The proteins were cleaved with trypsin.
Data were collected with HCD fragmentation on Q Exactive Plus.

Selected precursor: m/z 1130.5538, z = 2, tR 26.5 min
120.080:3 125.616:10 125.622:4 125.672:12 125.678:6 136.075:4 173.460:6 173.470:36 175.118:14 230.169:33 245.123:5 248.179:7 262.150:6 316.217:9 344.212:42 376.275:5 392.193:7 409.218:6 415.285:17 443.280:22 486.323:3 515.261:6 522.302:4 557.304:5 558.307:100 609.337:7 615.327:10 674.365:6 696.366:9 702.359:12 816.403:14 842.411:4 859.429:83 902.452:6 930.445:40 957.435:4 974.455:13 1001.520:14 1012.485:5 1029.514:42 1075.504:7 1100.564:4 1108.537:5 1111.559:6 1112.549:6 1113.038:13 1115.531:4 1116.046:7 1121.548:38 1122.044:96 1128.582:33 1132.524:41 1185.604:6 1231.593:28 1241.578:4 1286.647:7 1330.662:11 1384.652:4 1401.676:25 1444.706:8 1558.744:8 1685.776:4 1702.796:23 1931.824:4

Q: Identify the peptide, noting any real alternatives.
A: (+229.16)-NVDGSNNVVGTDYSSLFSR [secure]

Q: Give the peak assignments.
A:
m/z 558.31: b3
m/z 1122.04: p-NH3++
m/z 859.43: y7
m/z 1029.51: b8
m/z 344.21: b1
m/z 1132.52: y10
m/z 930.45: b7
m/z 1121.55: p-H2O++
m/z 230.17: intact tag
m/z 1128.58: b9
m/z 1231.59: y11
m/z 1401.68: b12
m/z 1702.80: y16
m/z 443.28: b2
m/z 415.29: a2
m/z 175.12: y1
m/z 816.40: b6
m/z 1001.52: a8
m/z 974.46: y8
m/z 702.36: b5
m/z 1330.66: y12
m/z 615.33: b4
m/z 316.22: a1
m/z 696.37: y6
m/z 1444.71: y13
m/z 1558.74: y14
m/z 609.34: y5
m/z 1075.50: y9
m/z 392.19: y3-NH3
m/z 1286.65: b11
m/z 1185.60: b10
m/z 902.45: a7
m/z 262.15: y2
m/z 1111.56: b9-NH3
m/z 674.37: a5
m/z 409.22: y3
m/z 1012.49: b8-NH3
m/z 245.12: y2-NH3
m/z 1384.65: b12-NH3
m/z 957.44: y8-NH3
m/z 136.08: imm(Y)
m/z 522.30: y4
m/z 1685.78: y16-NH3
m/z 120.08: imm(F)